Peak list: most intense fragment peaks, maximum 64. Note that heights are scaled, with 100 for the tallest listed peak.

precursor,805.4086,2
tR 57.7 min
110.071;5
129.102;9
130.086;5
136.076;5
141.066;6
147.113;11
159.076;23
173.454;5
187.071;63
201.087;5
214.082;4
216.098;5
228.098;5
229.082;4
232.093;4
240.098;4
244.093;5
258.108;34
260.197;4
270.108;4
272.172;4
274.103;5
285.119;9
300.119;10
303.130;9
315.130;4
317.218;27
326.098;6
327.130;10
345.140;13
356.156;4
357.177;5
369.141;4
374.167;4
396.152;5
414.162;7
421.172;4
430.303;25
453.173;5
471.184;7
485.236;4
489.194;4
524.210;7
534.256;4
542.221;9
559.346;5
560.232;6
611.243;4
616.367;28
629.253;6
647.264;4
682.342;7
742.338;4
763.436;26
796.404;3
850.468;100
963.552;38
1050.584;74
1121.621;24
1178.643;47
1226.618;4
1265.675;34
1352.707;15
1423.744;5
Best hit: GEASSGASISFGEIGLK [0.99]
Elemental formula: C69H112N18O26
Calculated mass: 1608.7995 Da
Precursor mass error: +1.9 ppm
Explained intensity: 85%
Bonds covered: 15 of 16
Precursor neutral mass: 1608.803 Da
Ion assignments: 147.113 = y1, 260.197 = y2, 317.218 = y3, 430.303 = y4, 559.346 = y5, 616.367 = y6, 763.436 = y7, 850.468 = y8, 963.552 = y9, 1050.584 = y10, 1121.621 = y11, 1178.643 = y12, 1265.675 = y13, 1352.707 = y14, 1423.744 = y15, 187.071 = b2, 258.108 = b3, 345.140 = b4, 489.194 = b6, 560.232 = b7, 647.264 = b8, 129.102 = y1-H2O, 130.086 = y1-NH3, 240.098 = b3-H2O, 327.130 = b4-H2O, 414.162 = b5-H2O, 471.184 = b6-H2O, 542.221 = b7-H2O, 629.253 = b8-H2O, 742.338 = b9-H2O, 159.076 = a2, 796.404 = precursor-H2O²⁺, 201.087 = int. EA, 214.082 = int. SSG-H2O, 216.098 = int. SGA, 232.093 = int. SSG, 303.130 = int. ASSG, 357.177 = int. GEIG, 421.172 = int. SFGE

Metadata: Organisms in this study: Sulfurospirillum multivorans and Sulfurospirillum cavolei NBRC 109482. Conditions of this sample: material: cells; extract: crude extract, short SDS gel cleanup. Cleavage enzyme: trypsin. Recorded with HCD fragmentation (instrument: Orbitrap Fusion).